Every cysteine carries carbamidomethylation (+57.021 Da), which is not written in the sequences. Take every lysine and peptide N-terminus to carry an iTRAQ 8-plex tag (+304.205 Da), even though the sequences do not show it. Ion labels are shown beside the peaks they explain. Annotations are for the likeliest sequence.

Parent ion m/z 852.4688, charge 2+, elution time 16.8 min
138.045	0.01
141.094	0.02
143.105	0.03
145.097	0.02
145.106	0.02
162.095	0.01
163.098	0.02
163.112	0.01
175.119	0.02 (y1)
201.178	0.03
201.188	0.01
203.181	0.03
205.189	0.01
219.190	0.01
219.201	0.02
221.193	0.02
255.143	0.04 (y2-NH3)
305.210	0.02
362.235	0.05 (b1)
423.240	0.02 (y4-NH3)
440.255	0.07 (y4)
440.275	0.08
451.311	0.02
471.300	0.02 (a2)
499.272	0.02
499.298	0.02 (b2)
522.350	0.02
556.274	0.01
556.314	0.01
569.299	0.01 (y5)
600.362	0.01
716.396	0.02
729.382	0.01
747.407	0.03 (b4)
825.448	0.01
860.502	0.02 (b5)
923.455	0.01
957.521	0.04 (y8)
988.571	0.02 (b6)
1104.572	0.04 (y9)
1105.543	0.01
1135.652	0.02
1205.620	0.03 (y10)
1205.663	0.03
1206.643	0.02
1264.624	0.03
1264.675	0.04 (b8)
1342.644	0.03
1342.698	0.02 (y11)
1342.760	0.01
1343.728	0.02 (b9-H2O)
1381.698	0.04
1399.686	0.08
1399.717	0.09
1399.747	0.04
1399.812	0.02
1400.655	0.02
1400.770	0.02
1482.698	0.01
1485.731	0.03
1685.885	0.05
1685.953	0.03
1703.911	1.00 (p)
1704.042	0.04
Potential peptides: {"GHTFIQFEPAPR": "99%"}
Theoretical neutral mass: 1702.9098 Da
Precursor mass error: +7.8 ppm
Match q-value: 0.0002
Order taken from the database: P9-P11

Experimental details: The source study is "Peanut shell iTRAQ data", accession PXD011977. Sample from Arachis hypogaea. The sample: run type: fraction series; material: shell; extract: high-pH reversed-phase peptide fraction; itraq channels: mixed treatment conditions. enzyme=trypsin. The instrument in this experiment was TripleTOF 5600.